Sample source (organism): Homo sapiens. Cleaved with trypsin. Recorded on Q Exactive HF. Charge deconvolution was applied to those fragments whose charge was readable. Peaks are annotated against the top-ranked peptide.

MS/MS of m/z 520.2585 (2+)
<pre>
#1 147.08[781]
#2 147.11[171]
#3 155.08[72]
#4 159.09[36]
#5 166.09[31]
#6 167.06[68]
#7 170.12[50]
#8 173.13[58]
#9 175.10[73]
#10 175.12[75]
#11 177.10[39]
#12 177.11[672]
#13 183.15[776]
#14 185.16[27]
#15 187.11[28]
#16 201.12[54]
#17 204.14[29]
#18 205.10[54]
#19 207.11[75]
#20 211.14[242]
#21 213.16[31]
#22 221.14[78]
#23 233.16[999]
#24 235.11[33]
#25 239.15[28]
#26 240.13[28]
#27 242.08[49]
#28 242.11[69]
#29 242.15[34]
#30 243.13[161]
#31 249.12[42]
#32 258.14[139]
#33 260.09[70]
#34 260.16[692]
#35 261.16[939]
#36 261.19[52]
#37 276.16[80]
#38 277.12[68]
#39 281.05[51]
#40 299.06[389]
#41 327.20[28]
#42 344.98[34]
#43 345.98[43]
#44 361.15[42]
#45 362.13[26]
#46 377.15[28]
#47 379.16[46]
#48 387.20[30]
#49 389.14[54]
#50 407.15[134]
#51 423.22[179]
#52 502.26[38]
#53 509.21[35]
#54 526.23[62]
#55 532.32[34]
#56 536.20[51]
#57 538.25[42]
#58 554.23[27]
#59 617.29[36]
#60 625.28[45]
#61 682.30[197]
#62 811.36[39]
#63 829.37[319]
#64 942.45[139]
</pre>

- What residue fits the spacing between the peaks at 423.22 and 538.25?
  The spacing of 115.03 matches aspartate (D), whose residue mass is 115.03.

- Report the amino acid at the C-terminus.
  Residue: lysine (K).

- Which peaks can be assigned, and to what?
  147.11 y1, 183.15 a2, 211.14 b2, 242.08 internal-GSD-H2O, 258.14 y2-H2O, 260.09 internal-GSD, 276.16 y2, 407.15 internal-FGSD, 423.22 y3, 538.25 y4, 617.29 b6, 625.28 y5, 682.30 y6, 811.36 y7-H2O, 829.37 y7, 942.45 y8

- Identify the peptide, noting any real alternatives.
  {"PLFGSDFEK": "99%"}

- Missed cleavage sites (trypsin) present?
  None.

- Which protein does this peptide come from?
  Interferon regulatory factor 2-binding protein 1 (IRF2BP1, Q8IU81), residues 190 to 198.

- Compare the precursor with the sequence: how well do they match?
  The error is +0.2 ppm, given a calculated m/z of 520.2584.